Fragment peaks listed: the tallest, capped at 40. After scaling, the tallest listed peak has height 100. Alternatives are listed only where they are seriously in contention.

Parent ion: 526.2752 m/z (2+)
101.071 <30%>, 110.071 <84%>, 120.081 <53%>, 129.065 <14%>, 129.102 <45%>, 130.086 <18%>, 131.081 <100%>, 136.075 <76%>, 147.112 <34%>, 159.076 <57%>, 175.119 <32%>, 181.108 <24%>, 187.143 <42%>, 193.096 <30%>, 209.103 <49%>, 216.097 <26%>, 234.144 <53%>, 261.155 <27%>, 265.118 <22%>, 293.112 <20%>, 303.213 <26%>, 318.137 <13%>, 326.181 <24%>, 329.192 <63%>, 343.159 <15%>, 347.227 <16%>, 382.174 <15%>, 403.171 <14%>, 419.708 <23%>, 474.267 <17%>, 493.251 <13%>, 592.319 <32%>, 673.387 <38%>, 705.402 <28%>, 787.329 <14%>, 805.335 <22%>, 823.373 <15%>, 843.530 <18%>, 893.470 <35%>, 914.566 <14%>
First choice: SAGYGELLNK
ID confidence: 0.99
Mass error: +1.2 ppm | Share of listed intensity explained: 35% | Observed mass: 1050.536 Da | Residues the ladder does not order: S1-A2, G5-L8
Fragment ions: {"y1-18": 129.102, "y1-17": 130.086, "a2": 131.081, "immonium Y": 136.075, "y1": 147.112, "b2": 159.076, "b3": 216.097, "y2": 261.155, "y6": 673.387, "y8": 893.470}
Probably co-isolated: HAGINVLISK, charge 2, m/z 526.32; its peaks: b2 209.103, y2 234.144, y3 347.227, b5 493.251, b6 592.319, b7 705.402, y8 843.530, y9 914.566

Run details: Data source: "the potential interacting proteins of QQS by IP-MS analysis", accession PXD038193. Organism of origin: Arabidopsis thaliana. Experimental condition: material: anthers; time: flower stage 12-15; genotype: QQS overexpression (35S:QQS-GFP); extract: anti-GFP immunoprecipitation. Digestion enzyme: trypsin. MS/MS on LTQ, fragmentation by HCD.